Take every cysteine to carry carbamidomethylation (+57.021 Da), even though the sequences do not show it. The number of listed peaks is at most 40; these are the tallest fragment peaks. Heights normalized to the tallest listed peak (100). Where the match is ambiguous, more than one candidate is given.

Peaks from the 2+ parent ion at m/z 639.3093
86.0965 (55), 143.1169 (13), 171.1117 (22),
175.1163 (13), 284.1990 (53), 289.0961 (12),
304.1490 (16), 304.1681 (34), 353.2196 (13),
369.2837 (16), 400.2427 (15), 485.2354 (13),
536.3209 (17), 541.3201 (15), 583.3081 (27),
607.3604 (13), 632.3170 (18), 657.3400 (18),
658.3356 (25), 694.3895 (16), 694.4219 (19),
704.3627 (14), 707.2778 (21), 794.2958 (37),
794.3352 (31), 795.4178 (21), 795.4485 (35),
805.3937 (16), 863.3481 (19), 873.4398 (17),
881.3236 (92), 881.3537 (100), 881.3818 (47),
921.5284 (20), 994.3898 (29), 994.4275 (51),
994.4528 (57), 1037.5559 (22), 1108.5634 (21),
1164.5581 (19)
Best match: LGILSSCQDER
Match probability: 99%
Molecular formula: C51H88N16O20S | Theoretical neutral mass: 1276.6082 Da | Mass error: -3.2 ppm | Matched intensity: 35% | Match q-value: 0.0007 | From protein: B2 bradykinin receptor (BDKRB2, P30411) | Location: 298-308 | Neutral mass: 1276.604 Da
What each peak is:
86.0965 (55) = imm(L/I), 143.1169 (13) = a2, 171.1117 (22) = b2,
175.1163 (13) = y1, 284.1990 (53) = b3, 289.0961 (12) = unknown,
304.1490 (16) = unknown, 304.1681 (34) = unknown, 353.2196 (13) = unknown,
369.2837 (16) = unknown, 400.2427 (15) = unknown, 485.2354 (13) = unknown,
536.3209 (17) = unknown, 541.3201 (15) = unknown, 583.3081 (27) = unknown,
607.3604 (13) = unknown, 632.3170 (18) = unknown, 657.3400 (18) = unknown,
658.3356 (25) = unknown, 694.3895 (16) = unknown, 694.4219 (19) = unknown,
704.3627 (14) = unknown, 707.2778 (21) = y5, 794.2958 (37) = y6,
794.3352 (31) = unknown, 795.4178 (21) = unknown, 795.4485 (35) = unknown,
805.3937 (16) = unknown, 863.3481 (19) = y7-H2O, 873.4398 (17) = unknown,
881.3236 (92) = unknown, 881.3537 (100) = y7, 881.3818 (47) = unknown,
921.5284 (20) = unknown, 994.3898 (29) = unknown, 994.4275 (51) = y8,
994.4528 (57) = unknown, 1037.5559 (22) = unknown, 1108.5634 (21) = unknown,
1164.5581 (19) = unknown

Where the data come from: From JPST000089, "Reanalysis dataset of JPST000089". The sample was taken from Homo sapiens. Peptides were identified with three search engines combined by a search-engine-independent score at 1% false discovery rate. Runs appear to be repeated analyses of one cell line without experimental groups. Sample conditions: strain: TIG-120; material: dermal fibroblast cells. Proteins were subjected to digestion with trypsin. Mass spectrometer used: TripleTOF 5600.